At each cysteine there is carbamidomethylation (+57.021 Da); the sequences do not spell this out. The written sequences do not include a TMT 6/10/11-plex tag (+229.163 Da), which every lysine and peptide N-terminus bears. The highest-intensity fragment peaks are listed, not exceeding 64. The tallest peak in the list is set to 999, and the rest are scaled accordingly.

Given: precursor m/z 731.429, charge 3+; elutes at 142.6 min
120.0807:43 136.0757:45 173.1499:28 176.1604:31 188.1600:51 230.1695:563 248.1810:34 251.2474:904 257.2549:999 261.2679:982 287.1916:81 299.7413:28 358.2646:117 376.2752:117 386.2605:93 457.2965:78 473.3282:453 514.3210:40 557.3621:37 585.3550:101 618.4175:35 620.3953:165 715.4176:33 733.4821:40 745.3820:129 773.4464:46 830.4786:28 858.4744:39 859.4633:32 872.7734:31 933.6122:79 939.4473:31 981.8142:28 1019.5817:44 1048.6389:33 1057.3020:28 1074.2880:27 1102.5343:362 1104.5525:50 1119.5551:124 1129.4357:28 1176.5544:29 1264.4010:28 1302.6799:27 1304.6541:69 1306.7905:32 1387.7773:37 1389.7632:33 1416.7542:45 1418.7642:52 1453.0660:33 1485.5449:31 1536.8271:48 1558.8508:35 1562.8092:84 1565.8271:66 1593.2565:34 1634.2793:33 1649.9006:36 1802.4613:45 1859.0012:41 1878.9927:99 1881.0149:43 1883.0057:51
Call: GVAGACLEDKLFPK
Posterior probability: 0.99
Could also be: none
Calculated mass: 2191.2643 Da; Share of listed intensity explained: 35%; Bond coverage: 12 of 13; Protein: phosphoenolpyruvate mutase (MGAL_10B037203, A0A8B6HP01); Location: 141-154; Organism: Mytilus galloprovincialis; Neutral mass: 2191.265 Da; Residues the ladder does not order: E8-D9
Assignments: whole tag 230.1695 | y2 473.3282 | b9 1102.5343 | y3 620.3953 | b6 745.3820 | a2 358.2646 | y1 376.2752 | b5 585.3550 | b2 386.2605 | b1 287.1916 | b3 457.2965 | immonium F 120.0807 | y4 733.4821 | b4 514.3210 | b7 858.4744 | a5 557.3621 | internal KLF 618.4175 | internal LEDK 715.4176 | a7 830.4786

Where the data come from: Sample species: Mytilus galloprovincialis. Sample conditions: run type: fraction series; material: gills; mixed conditions: control, solvent control (acetone) and TDCPP 10 µg/L at 7 and 28 days; extract: high pH reversed-phase peptide fraction; fraction: fraction 6. The proteins underwent trypsin digestion. Instrument for these spectra: LTQ Orbitrap Elite.